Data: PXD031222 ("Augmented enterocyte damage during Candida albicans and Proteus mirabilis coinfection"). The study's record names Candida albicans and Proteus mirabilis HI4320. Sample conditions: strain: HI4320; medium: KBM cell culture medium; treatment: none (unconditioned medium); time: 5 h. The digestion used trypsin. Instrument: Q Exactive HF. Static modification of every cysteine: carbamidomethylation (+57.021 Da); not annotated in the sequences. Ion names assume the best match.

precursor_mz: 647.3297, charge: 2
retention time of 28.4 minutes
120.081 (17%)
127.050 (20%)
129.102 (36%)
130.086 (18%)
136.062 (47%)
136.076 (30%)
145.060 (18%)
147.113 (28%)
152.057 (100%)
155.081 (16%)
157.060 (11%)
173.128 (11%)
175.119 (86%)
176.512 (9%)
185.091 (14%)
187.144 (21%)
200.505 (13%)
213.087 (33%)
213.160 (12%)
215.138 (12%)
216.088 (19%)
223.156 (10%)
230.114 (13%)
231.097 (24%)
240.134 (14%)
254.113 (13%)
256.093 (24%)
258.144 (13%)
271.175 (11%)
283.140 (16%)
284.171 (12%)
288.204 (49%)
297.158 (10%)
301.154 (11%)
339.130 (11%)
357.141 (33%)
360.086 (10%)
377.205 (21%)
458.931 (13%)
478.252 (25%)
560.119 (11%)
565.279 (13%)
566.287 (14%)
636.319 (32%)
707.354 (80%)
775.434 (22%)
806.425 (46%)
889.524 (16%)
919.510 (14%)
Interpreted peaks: 127.050: b2-18; 129.102: y1-18; 130.086: y1-17; 145.060: b2; 147.113: y1; 230.114: int(AAS); 256.093: b3-18; 258.144: y2-18; 357.141: b4-18; 377.205: y3; 478.252: y4; 565.279: y5; 636.319: y6; 707.354: y7; 806.425: y8; 919.510: y9
Peptide candidates:
1. GSETLVAASTTEK, 99%
PTMs: none; Chemical formula: C53H92N14O23; Calculated monoisotopic mass: 1292.6460 Da; Intensity explained: 38%; Bonds covered: 9 of 12; Residues the ladder does not order: G1-S2, E3-T4, T11-E12